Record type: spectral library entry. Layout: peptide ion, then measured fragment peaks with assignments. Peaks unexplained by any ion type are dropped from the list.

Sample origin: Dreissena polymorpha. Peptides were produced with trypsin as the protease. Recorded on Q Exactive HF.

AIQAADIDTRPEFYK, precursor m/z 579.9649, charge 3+
  120.081: 21 immonium F
  129.102: 31 y1-H2O+
  130.086: 21 y1-NH3+
  136.076: 54 immonium Y
  143.081: 4 AA internal
  147.113: 27 y1+
  157.133: 100 a2+
  172.107: 11 QA-CO internal
  185.128: 21 b2+
  200.103: 11 QA internal
  258.109: 9 AAD internal
  310.176: 16 y2+
  313.186: 11 b3+
  344.143: 3 DID internal
  457.245: 4 y3+
  470.747: 31 y7++
  484.252: 4 TRPE internal
  528.263: 9 y8++
  584.804: 16 y9++
  642.315: 7 y10++
  642.819: 8 y10++ isotope
  666.336: 4 b7-NH3+
  677.836: 13 y11++
  683.338: 10 y5+
  713.359: 18 y12++
  768.379: 10 y13-H2O++
  768.870: 21 y13-NH3++
  940.484: 30 y7+
  1038.490: 4 y8-NH3+
  1055.507: 23 y8+
  1168.595: 9 y9+
  1283.626: 9 y10+
  1354.670: 10 y11+
Assignment confidence: 0.99

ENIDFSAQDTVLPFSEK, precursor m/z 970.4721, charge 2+
  147.113: 7 y1+
  200.140: 4 NI-CO internal
  216.099: 4 a2+
  217.134: 4 PF-CO internal
  226.083: 18 b2-H2O+
  228.135: 4 NI internal
  229.118: 7 ID internal
  235.109: 6 FS internal
  244.093: 29 b2+
  245.129: 4 PF internal
  258.146: 2 y2-H2O+
  263.103: 2 DF internal
  329.182: 2 a3+
  332.161: 4 PFS internal
  339.166: 11 b3-H2O+
  343.161: 5 NID internal
  357.179: 2 b3+
  363.188: 18 y3+
  454.194: 16 b4-H2O+
  461.207: 8 PFSE internal
  472.205: 4 b4+
  510.258: 5 y4+
  589.299: 7 y5-H2O+
  601.260: 2 b5-H2O+
  607.310: 100 y5+
  702.385: 5 y6-H2O+
  706.306: 2 b6+
  720.395: 28 y6+
  819.457: 6 y7+
  920.519: 9 y8+
  1035.536: 13 y9+
  1145.580: 2 y10-H2O+
  1146.576: 5 y10-NH3+
  1163.588: 11 y10+
  1234.635: 12 y11+
  1321.665: 21 y12+
  1468.735: 8 y13+
  1583.771: 9 y14+
Assignment confidence: 0.99

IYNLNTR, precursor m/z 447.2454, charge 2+
  74.061: 2 immonium T
  86.097: 100 immonium L/I
  87.056: 4 immonium N
  136.076: 64 immonium Y
  175.119: 20 y1+
  200.140: 5 NL-CO internal
  228.134: 3 NL internal
  249.160: 24 a2+
  276.165: 2 y2+
  277.153: 5 b2+
  278.112: 5 YN internal
  390.209: 4 y3+
  503.294: 9 y4+
  600.311: 7 b5-H2O+
  617.336: 39 y5+
  780.400: 14 y6+
Assignment confidence: 0.99

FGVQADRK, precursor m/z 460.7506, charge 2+
  72.081: 73 immonium V
  84.045: 16 immonium Q-NH3
  84.081: 47 immonium K-NH3
  101.071: 19 immonium Q
  120.081: 100 immonium F
  129.102: 96 y1-H2O+
  130.086: 17 y1-NH3+
  147.113: 23 y1+
  157.097: 6 GV internal
  177.103: 9 a2+
  205.097: 32 b2+
  228.133: 2 VQ internal
  300.166: 10 y5-H2O++
  300.660: 9 y5-NH3++
  303.213: 14 y2+
  304.166: 5 b3+
  358.706: 3 y6++
  387.216: 11 y7++
  418.243: 7 y3+
  599.320: 7 y5-H2O+
  600.311: 9 y5-NH3+
  617.335: 46 y5+
  716.402: 7 y6+
  756.405: 3 y7-NH3+
  773.427: 17 y7+
Assignment confidence: 0.99

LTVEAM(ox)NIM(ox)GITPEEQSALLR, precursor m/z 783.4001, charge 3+
  171.112: 4 GI internal
  173.128: 5 TV-CO internal
  175.119: 14 y1+
  187.144: 10 a2+
  197.129: 9 b2-H2O+
  199.107: 11 TP internal
  200.139: 7 NI-CO internal
  201.123: 5 TV internal
  205.064: 4 M(ox)G internal
  215.138: 11 b2+
  227.102: 11 PE internal
  228.133: 2 NI internal
  229.118: 5 VE internal
  254.149: 3 GIT-H2O internal
  262.086: 2 M(ox)N internal
  272.158: 3 GIT internal
  288.203: 4 y2+
  296.196: 10 b3-H2O+
  298.211: 2 ALL internal
  318.147: 5 IM(ox)G internal
  333.122: 4 AM(ox)N internal
  356.144: 7 PEE internal
  375.170: 5 M(ox)NI internal
  401.287: 3 y3+
  419.196: 4 M(ox)GIT internal
  446.209: 4 AM(ox)NI internal
  472.322: 4 y4+
  484.204: 5 PEEQ internal
  512.771: 2 y9-H2O++
  521.779: 20 y9++
  559.356: 13 y5+
  572.299: 2 y10++
  572.802: 2 y10++ isotope
  687.416: 14 y6+
  757.352: 4 b7-H2O+
  816.459: 26 y7+
  870.441: 3 b8-H2O+
  888.445: 5 b8+
  927.481: 4 y8-H2O+
  945.500: 20 y8+
  1025.533: 4 y9-NH3+
  1042.552: 100 y9+
  1092.514: 2 b10+
  1143.601: 32 y10+
  1295.691: 4 y12-H2O+
  1313.703: 8 y12+
Assignment confidence: 0.99

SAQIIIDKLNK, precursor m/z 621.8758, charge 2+
  86.097: 74 immonium L/I
  101.071: 100 immonium Q
  129.102: 87 y1-H2O+
  130.086: 16 y1-NH3+
  131.081: 44 a2+
  147.113: 25 y1+
  159.076: 41 b2+
  199.180: 10 II-CO internal
  200.103: 10 AQ internal
  214.154: 15 QI-CO internal
  227.175: 13 II internal
  242.149: 10 QI internal
  244.129: 22 y2-NH3+
  261.157: 20 y2+
  287.135: 67 b3+
  342.205: 3 IID internal
  357.213: 15 y3-NH3+
  372.223: 4 a4+
  374.240: 15 y3+
  400.220: 21 b4+
  470.296: 14 y8-NH3++
  502.334: 17 y4+
  513.302: 5 b5+
  533.834: 4 y9-H2O++
  534.331: 5 y9-NH3++
  617.363: 21 y5+
  730.445: 37 y6+
  843.530: 51 y7+
  956.609: 20 y8+
Assignment confidence: 0.99